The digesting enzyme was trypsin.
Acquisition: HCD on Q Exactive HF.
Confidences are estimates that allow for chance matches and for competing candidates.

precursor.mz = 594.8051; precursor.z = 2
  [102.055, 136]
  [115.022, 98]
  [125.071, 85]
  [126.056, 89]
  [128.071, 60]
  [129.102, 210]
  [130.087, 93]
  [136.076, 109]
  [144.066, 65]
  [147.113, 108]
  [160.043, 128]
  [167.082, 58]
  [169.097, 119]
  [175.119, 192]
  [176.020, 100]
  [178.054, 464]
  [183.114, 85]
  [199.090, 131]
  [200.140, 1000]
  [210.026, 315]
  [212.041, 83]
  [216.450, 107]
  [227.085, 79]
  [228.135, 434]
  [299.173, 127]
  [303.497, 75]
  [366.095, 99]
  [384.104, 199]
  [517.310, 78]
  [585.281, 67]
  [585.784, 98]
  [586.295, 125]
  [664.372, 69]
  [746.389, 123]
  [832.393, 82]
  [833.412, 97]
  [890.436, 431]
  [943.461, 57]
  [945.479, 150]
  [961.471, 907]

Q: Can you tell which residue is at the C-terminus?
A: R = arginine.

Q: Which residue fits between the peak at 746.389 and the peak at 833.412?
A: Delta = 87.023; match: serine (S) (residue mass 87.032).

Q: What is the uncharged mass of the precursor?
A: The expression (m/z − 1.00728) × 2 evaluates to 1187.596 Da.

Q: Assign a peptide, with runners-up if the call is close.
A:
- NIAGSGGDLTQR (high)

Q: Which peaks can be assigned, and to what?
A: {"y1": 175.119, "a2": 200.140, "b2": 228.135, "b3": 299.173, "y4": 517.310, "precursor-NH3++": 586.295, "y7": 746.389, "y8": 833.412, "y9": 890.436, "y10-H2O": 943.461, "y10": 961.471}

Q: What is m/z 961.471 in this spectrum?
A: Identity of m/z 961.471: y10 - the last 10 residues (AGSGGDLTQR), charge 1+.